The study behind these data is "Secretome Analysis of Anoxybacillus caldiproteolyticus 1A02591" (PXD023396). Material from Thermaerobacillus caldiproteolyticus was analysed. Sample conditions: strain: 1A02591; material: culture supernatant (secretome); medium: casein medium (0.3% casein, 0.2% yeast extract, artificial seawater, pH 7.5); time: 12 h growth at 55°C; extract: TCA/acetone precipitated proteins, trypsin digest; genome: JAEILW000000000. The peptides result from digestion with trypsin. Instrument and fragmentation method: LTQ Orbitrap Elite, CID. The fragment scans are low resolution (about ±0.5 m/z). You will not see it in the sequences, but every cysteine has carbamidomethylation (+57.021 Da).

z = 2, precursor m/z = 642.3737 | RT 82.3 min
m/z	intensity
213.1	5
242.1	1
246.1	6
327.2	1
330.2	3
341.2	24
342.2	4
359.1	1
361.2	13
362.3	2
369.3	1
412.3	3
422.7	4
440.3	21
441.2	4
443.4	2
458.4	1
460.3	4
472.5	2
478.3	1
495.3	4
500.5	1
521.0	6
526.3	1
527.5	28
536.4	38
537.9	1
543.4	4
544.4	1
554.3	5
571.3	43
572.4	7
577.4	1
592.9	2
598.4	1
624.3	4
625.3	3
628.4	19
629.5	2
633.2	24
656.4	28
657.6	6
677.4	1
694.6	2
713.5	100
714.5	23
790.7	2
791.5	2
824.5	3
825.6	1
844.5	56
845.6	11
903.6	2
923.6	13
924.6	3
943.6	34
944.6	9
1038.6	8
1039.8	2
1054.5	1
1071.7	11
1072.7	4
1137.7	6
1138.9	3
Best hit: VIQVMGPVVDVK
Assignment confidence: near certain, 99%
Modifications: none
Chemical formula: C58H102N14O16S
Calculated mass: 1282.7319 Da
Matched intensity: 92%
Bonds covered: 10 of 11
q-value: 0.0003
Protein match: ATP synthase subunit beta (atpD, A0A7V9Z5L1)
Residues: 6-17
Taxon: Thermaerobacillus caldiproteolyticus
Observed mass: 1282.733 Da
Order not fixed by the main ion series: P7-V8
Fragment annotation:
* 213.1 = b2
* 246.1 = y2
* 341.2 = b3
* 361.2 = y3
* 362.3 = y3 13C
* 412.3 = a4
* 422.7 = y8^2
* 440.3 = b4
* 441.2 = b4 13C
* 443.4 = y4-17
* 460.3 = y4
* 527.5 = y10-18^2
* 536.4 = y10^2
* 543.4 = a5
* 554.3 = b5-17
* 571.3 = b5
* 572.4 = b5 13C
* 592.9 = y11^2
* 628.4 = b6
* 629.5 = b6 13C
* 633.2 = p-18^2
* 656.4 = y6
* 657.6 = y6 13C
* 713.5 = y7
* 714.5 = y7 13C
* 824.5 = b8
* 825.6 = b8 13C
* 844.5 = y8
* 845.6 = y8 13C
* 923.6 = b9
* 924.6 = b9 13C
* 943.6 = y9
* 944.6 = y9 13C
* 1038.6 = b10
* 1039.8 = b10 13C
* 1071.7 = y10
* 1072.7 = y10 13C
* 1137.7 = b11